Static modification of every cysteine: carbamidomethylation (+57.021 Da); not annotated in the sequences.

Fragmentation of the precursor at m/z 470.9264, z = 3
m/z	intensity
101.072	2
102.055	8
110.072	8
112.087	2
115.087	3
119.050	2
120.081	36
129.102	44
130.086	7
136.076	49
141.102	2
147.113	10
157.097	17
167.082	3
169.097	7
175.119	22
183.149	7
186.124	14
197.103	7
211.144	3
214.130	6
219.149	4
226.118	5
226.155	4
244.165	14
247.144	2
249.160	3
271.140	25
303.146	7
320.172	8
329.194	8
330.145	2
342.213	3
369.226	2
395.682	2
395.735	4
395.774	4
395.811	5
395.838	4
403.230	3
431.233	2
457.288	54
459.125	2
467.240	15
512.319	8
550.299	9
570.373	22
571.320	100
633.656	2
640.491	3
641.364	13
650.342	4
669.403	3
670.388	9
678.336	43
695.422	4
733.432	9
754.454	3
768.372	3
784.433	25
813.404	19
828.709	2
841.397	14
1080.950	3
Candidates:
#1 YRFPNYIGRPK (near certain)
Share of listed intensity explained: 49%; Bond coverage: 7 of 10; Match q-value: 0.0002; Neutral mass: 1409.757 Da; Stretches of unproven order: Y1-R2, P4-N5, G8-R9
Peaks accounted for:
101.072	2	?
102.055	8	?
110.072	8	?
112.087	2	immonium R-NH3
115.087	3	?
119.050	2	?
120.081	36	immonium F
129.102	44	y1-H2O
130.086	7	y1-NH3
136.076	49	immonium Y
141.102	2	?
147.113	10	y1
157.097	17	?
167.082	3	?
169.097	7	?
175.119	22	?
183.149	7	?
186.124	14	?
197.103	7	?
211.144	3	?
214.130	6	?
219.149	4	?
226.118	5	?
226.155	4	y2-H2O
244.165	14	y2
247.144	2	?
249.160	3	?
271.140	25	?
303.146	7	b2-NH3
320.172	8	b2
329.194	8	?
330.145	2	?
342.213	3	?
369.226	2	?
395.682	2	?
395.735	4	?
395.774	4	?
395.811	5	?
395.838	4	?
403.230	3	?
431.233	2	?
457.288	54	y4
459.125	2	?
467.240	15	b3
512.319	8	?
550.299	9	?
570.373	22	y5
571.320	100	?
633.656	2	?
640.491	3	?
641.364	13	?
650.342	4	a5
669.403	3	?
670.388	9	?
678.336	43	b5
695.422	4	?
733.432	9	y6
754.454	3	?
768.372	3	?
784.433	25	?
813.404	19	a6
828.709	2	?
841.397	14	b6
1080.950	3	?
Further peaks fit a co-eluting peptide: GVNVPALDR, 2+, precursor 470.76. Ions: 157.097 b2 | 175.119 y1 | 271.140 b3 | 403.230 y3 | 571.320 y5 | 670.388 y6 | 784.433 y7

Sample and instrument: Taxon: Schistosoma mansoni. Experimental condition: material: esophageal fragment; time: adult, 45 days after mouse infection. The digesting enzyme was trypsin.